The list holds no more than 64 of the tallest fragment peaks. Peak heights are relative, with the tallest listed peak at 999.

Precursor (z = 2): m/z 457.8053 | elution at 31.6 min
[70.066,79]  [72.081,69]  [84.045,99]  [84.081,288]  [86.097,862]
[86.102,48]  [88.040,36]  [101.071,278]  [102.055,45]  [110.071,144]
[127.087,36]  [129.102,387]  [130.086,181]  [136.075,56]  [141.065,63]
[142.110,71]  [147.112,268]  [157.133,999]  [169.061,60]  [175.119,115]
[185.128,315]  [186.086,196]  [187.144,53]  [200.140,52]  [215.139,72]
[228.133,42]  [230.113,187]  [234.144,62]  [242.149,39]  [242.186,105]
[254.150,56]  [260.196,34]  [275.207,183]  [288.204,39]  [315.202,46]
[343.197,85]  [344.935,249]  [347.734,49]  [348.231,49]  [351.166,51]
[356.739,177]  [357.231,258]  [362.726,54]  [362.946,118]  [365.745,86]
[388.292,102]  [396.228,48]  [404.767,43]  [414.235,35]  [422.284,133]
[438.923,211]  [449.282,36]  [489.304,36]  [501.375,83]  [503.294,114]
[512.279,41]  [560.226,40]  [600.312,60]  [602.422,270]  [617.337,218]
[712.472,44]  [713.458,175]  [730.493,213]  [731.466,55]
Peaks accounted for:
147.112	y1
275.207	y2
388.292	y3
501.375	y4
602.422	y5
365.745	y6++
422.284	y7++
185.128	b2
414.235	b4
129.102	y1-H2O
130.086	y1-NH3
712.472	y6-H2O
713.458	y6-NH3
356.739	y6-H2O++
357.231	y6-NH3++
396.228	b4-H2O
157.133	a2
187.144	int(TI-CO)
215.139	int(TI)
230.113	int(QT)
242.149	int(LQ)
242.186	int(IK)
343.197	int(LQT)
84.045	imm. Q-NH3
84.081	imm. K-NH3
86.097	imm. L/I
101.071	imm. Q
Sequences that fit:
1. ALQTIIKK: high
Mass error: -0.0 ppm | Explained intensity: 66% | Cleavages seen: 7 of 7 | Protein: YhfM-like domain-containing protein (BATR1942_02750, A0ABN3ZBG3) | Residues: 120-127 | Taxon: Bacillus atrophaeus

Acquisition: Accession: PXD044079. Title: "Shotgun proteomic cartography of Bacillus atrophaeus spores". This sample is of Bacillus atrophaeus ATCC 9372 origin. Experimental condition: strain: ATCC 9372; material: spores; extract: SDS-PAGE single band, trypsin digest. Digestion enzyme: trypsin. Acquisition was done on Q Exactive HF.